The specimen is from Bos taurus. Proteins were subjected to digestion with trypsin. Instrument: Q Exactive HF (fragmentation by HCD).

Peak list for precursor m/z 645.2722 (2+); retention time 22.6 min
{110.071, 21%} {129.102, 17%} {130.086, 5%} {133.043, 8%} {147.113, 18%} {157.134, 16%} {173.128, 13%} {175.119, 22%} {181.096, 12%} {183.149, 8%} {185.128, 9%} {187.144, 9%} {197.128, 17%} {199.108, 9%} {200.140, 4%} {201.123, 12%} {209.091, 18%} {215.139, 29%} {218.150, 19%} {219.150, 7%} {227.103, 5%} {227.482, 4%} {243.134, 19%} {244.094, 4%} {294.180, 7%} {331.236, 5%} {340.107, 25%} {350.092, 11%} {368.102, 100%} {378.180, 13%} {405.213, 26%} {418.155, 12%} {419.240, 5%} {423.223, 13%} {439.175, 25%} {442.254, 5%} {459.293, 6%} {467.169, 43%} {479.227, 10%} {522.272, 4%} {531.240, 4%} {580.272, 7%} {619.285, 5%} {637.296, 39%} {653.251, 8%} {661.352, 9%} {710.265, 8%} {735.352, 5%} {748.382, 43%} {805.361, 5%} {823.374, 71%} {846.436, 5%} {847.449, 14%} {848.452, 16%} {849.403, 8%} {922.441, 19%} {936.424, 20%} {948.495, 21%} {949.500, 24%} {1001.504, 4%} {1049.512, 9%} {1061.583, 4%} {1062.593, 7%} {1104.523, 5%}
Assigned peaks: 110.071 (H immonium), 129.102 (y1-H2O), 130.086 (y1-NH3), 133.043 (C(cam) immonium), 147.113 (y1), 200.140 (y2-H2O), 201.123 (y2-NH3), 218.150 (y2), 340.107 (a3), 350.092 (b3-H2O), 368.102 (b3), 378.180 (y3), 439.175 (a4), 467.169 (b4), 479.227 (y4), 580.272 (y5), 619.285 (y6-H2O), 637.296 (y6), 653.251 (b5), 710.265 (b6), 805.361 (y7-H2O), 823.374 (y7), 922.441 (y8)
Shortlist:
  C(+39.99)SHVWGTTC(+57.02)AK (0.70)
  something else (0.30)
Observed mass: 1288.530 Da